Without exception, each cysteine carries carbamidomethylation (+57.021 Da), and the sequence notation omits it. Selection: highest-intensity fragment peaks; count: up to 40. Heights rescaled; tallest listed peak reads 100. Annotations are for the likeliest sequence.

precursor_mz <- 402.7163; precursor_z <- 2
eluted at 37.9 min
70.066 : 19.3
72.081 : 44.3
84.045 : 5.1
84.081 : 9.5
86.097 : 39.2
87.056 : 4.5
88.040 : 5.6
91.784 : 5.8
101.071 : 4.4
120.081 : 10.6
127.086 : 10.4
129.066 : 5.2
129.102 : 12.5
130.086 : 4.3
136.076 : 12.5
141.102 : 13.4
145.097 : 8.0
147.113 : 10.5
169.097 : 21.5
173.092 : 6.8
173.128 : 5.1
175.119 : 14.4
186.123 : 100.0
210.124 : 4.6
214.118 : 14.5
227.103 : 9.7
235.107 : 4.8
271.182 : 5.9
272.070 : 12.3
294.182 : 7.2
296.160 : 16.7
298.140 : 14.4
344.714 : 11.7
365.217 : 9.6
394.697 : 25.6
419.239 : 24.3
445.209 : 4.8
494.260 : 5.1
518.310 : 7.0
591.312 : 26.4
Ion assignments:
186.123,a2
72.081,V immonium
591.312,y5
70.066,P immonium
296.160,y5(2+)
214.118,b2
298.140,internal PEA
129.102,y1-H2O
120.081,F immonium
147.113,y1
227.103,internal PE
365.217,y3
84.081,K-NH3 immonium
294.182,y2
84.045,E-H2O immonium
494.260,y4
445.209,internal PEAF
87.056,a1
130.086,y1-NH3
Plausible peptides: {"NVPEAFK": "99%"}
Modified residues: none | Molecular formula: C37H57N9O11 | Theoretical neutral mass: 803.4178 Da | Mass error: +0.4 ppm | Explained intensity: 57% | Cleavages seen: 5 of 6 | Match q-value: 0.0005 | Organism: Mus musculus | Neutral mass: 803.418 Da | Stretches of unproven order: N1-V2

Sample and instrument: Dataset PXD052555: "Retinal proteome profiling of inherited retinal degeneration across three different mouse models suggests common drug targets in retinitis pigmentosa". Organism of origin: Mus musculus. Frozen retinas ground in liquid nitrogen, lysed in SDC buffer, reduced with TCEP, alkylated with chloroacetamide, digested with Lys-C and trypsin, desalted on C18; label-free DDA LC-MS/MS on Q Exactive, MaxQuant/MaxLFQ quantification. Experimental condition: material: retina; genotype: Pde6b rd10 homozygous; health: retinitis pigmentosa model; time: postnatal day 38; setting: dark rearing to postnatal day 28, then cyclic light rearing for 9 days; sex: male. The digesting enzyme was trypsin. Data were collected with HCD fragmentation on Q Exactive.